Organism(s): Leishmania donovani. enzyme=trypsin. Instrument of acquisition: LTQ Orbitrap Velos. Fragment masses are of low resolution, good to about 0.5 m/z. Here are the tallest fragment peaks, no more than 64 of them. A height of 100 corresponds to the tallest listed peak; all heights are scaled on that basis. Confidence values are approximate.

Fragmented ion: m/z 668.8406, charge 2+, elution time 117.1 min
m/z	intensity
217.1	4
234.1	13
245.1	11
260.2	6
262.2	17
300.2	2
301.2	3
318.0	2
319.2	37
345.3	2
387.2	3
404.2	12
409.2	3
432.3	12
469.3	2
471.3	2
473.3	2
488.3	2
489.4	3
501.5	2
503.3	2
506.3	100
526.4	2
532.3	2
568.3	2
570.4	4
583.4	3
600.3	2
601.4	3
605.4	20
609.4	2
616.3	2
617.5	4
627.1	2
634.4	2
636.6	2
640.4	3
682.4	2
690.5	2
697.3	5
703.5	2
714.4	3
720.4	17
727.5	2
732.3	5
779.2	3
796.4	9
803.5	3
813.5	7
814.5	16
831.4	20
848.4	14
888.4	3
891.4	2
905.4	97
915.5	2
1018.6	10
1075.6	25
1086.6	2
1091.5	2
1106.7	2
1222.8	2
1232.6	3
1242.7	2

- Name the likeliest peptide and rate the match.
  {"NFGIGQDVPYAR": "99%"}

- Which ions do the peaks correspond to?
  [(409.2, "y3"), (506.3, "y4"), (605.4, "y5"), (720.4, "y6"), (848.4, "y7"), (905.4, "y8"), (1018.6, "y9"), (1075.6, "y10"), (1222.8, "y11"), (262.2, "b2"), (319.2, "b3"), (432.3, "b4"), (617.5, "b6"), (732.3, "b7"), (831.4, "b8"), (1091.5, "b10"), (488.3, "y4-H2O"), (888.4, "y8-NH3"), (245.1, "b2-NH3"), (301.2, "b3-H2O"), (471.3, "b5-H2O"), (600.3, "b6-NH3"), (714.4, "b7-H2O"), (813.5, "b8-H2O"), (814.5, "b8-NH3"), (234.1, "a2"), (404.2, "a4"), (803.5, "a8")]

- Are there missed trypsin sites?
  No.

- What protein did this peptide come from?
  60S ribosomal protein L7a (LDBPK_070550, E9B949), residues 118 to 129; number of other genes with the same peptide: 1.